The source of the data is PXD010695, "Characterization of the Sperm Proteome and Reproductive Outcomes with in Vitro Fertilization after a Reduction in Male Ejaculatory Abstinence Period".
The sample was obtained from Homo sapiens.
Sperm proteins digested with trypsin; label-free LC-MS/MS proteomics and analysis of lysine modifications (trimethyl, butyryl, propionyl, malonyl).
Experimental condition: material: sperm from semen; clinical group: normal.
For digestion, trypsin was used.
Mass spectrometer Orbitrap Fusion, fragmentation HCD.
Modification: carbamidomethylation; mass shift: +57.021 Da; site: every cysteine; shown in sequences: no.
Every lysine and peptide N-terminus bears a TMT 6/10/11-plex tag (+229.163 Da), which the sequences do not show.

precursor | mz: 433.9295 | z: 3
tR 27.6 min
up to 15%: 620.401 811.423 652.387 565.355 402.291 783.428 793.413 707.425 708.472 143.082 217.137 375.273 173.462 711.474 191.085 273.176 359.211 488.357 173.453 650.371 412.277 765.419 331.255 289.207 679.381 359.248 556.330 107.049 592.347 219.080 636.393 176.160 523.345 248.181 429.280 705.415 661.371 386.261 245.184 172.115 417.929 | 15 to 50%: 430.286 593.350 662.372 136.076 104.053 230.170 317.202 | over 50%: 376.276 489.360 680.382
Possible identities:
  SLYSMIK, 0.99
Modified residues: only the fixed ones
Mass error: -0.6 ppm
Bond coverage: 6 of 6
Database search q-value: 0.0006
Measured neutral mass: 1298.767 Da
Annotation: Imm-M at 104.053, Imm-Y at 136.076, int(SM-CO) at 191.085, int(SM) at 219.080, intact tag at 230.170, y2²⁺ at 245.184, a1 at 289.207, b1 at 317.202, y1-NH3 at 359.248, y1 at 376.276, a2 at 402.291, b2-H2O at 412.277, b2 at 430.286, y2 at 489.360, a3 at 565.355, b3 at 593.350, y3 at 620.401, a4 at 652.387, b4-H2O at 662.372, b4 at 680.382, a5 at 783.428, b5-H2O at 793.413, b5 at 811.423